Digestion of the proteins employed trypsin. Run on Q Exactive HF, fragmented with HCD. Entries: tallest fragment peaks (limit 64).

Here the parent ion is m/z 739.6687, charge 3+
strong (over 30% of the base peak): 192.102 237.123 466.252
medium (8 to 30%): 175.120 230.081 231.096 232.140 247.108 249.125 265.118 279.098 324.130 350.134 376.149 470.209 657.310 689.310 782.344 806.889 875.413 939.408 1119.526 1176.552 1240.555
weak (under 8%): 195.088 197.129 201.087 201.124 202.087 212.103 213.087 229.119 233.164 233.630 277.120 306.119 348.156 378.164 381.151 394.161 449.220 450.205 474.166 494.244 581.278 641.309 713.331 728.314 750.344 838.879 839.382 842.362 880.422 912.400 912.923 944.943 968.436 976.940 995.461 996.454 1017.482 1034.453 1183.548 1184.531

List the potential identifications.
YTEFLGEHGPFPNM[Oxidation]DPHGR, probability 0.99

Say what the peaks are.
175.120 -> y1, 232.140 -> y2, 466.252 -> y4, 233.630 -> y4++, 581.278 -> y5, 728.314 -> y6, 842.362 -> y7, 939.408 -> y8, 470.209 -> y8++, 1183.548 -> y10, 1240.555 -> y11, 689.310 -> y12++, 782.344 -> y14++, 838.879 -> y15++, 976.940 -> y17++, 265.118 -> b2, 394.161 -> b3, 1034.453 -> b9, 449.220 -> y4-NH3, 875.413 -> y8-CH4SO, 1119.526 -> y10-CH4SO, 1176.552 -> y11-CH4SO, 657.310 -> y12-CH4SO++, 750.344 -> y14-CH4SO++, 806.889 -> y15-CH4SO++, 944.943 -> y17-CH4SO++, 968.436 -> y17-NH3++, 247.108 -> b2-H2O, 376.149 -> b3-H2O, 237.123 -> a2, 195.088 -> int(HG), 212.103 -> int(PN), 213.087 -> int(DP), 231.096 -> int(TE), 249.125 -> int(EF-CO), 277.120 -> int(EF), 306.119 -> int(GEH-H2O), 324.130 -> int(GEH), 378.164 -> int(TEF), 381.151 -> int(GEHG), 474.166 -> int(PNM[Oxidation]D), 839.382 -> y15++ isotope

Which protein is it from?
glucuronosyltransferase (ugt-29, H2L0C9, Caenorhabditis elegans), residues 468 to 486.

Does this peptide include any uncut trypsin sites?
There are none.